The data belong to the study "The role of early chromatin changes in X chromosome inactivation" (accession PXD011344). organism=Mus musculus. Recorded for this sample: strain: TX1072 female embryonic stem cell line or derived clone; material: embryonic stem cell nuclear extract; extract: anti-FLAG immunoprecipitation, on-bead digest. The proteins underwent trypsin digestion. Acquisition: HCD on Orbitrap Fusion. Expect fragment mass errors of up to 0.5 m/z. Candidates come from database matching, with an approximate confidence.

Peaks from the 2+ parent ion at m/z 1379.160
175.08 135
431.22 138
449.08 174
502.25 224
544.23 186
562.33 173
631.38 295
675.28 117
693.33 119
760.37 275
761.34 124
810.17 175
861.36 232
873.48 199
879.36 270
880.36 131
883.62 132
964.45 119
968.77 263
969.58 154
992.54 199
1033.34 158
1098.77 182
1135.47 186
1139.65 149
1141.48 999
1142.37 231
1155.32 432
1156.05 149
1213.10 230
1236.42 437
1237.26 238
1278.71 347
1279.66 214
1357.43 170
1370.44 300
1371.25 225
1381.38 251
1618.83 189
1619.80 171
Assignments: 1236.42 -> b11, 1155.32 -> y19(2+), 1278.71 -> y10, 1370.44 -> parent-18(2+), 631.38 -> y5, 760.37 -> y6, 879.36 -> b8, 968.77 -> y16(2+), 1237.26 -> b11 isotope, 861.36 -> b8-18, 502.25 -> y4, 1279.66 -> y10 isotope, 992.54 -> b9, 873.48 -> y7, 1618.83 -> y13, 544.23 -> b5-18, 1098.77 -> y18(2+), 810.17 -> y13(2+), 449.08 -> b4, 562.33 -> b5, 1619.80 -> y13 isotope, 1033.34 -> y17(2+), 1139.65 -> b10, 431.22 -> y3 or b4-18, 175.08 -> a2 or y1, 883.62 -> y14(2+), 880.36 -> b8 isotope, 761.34 -> y6 isotope, 964.45 -> a9, 693.33 -> b6, 675.28 -> b6-18
Best candidate: TTMDLMEGIFPKDEYLLEEAQQR
Confidence: confident
Modified residues: none | Theoretical neutral mass: 2756.3037 Da | Matched intensity: 71% | Source protein: Protein Shroom2 (Shroom2, A2ALU4) | Position in protein: 1210-1232 | Taxon: Mus musculus | Measured neutral mass: 2756.305 Da | Order not fixed by the main ion series: T1-D4, K12-D13, E14-L16, A20-R23